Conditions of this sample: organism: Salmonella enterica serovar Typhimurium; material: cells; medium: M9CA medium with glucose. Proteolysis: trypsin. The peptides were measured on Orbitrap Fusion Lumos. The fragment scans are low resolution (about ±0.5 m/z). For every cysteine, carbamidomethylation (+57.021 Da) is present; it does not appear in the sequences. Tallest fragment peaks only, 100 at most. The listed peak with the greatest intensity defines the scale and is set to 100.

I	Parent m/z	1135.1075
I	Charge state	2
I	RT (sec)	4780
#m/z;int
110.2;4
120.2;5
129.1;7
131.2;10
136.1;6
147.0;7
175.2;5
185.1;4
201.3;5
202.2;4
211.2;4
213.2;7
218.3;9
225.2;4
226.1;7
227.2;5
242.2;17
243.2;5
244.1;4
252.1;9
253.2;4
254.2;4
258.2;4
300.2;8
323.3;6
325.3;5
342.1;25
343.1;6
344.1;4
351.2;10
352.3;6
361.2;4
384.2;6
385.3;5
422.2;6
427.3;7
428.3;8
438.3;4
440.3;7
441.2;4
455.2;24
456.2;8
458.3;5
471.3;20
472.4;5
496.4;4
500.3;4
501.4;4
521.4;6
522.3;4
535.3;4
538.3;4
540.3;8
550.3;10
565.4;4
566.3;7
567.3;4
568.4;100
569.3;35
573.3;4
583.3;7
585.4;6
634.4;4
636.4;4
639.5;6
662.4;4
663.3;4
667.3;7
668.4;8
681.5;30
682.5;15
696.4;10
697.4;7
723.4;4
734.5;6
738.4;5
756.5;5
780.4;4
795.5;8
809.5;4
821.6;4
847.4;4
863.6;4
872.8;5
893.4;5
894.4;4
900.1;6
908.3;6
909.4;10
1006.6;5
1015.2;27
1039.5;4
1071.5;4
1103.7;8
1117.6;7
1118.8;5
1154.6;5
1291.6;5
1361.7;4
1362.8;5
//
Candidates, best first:
1. IQPDEILVAHDELDLPPGVAK	confident
Modifications: none
Chemical formula: C102H165N25O33
Bond coverage: 9 of 20
Residues the ladder does not order: I1-Q2, P3-E5, A9-D14, P17-V19, A20-K21
Peak identities: immonium H = 110.2 | y1-H2O = 129.1 | y2-NH3 = 201.3 | y2 = 218.3 | b2-NH3 = 225.2 | b2 = 242.2 | y3-NH3 = 300.2 | y5 = 471.3 | y5 M+1 = 472.4 | b5-H2O = 565.4 | b5-NH3 = 566.3 | y6 = 568.4 | y6 M+1 = 569.3 | b5 = 583.3 | a6 = 668.4 | y7 = 681.5 | y7 M+1 = 682.5 | b6 = 696.4 | b7 = 809.5 | y13 = 1361.7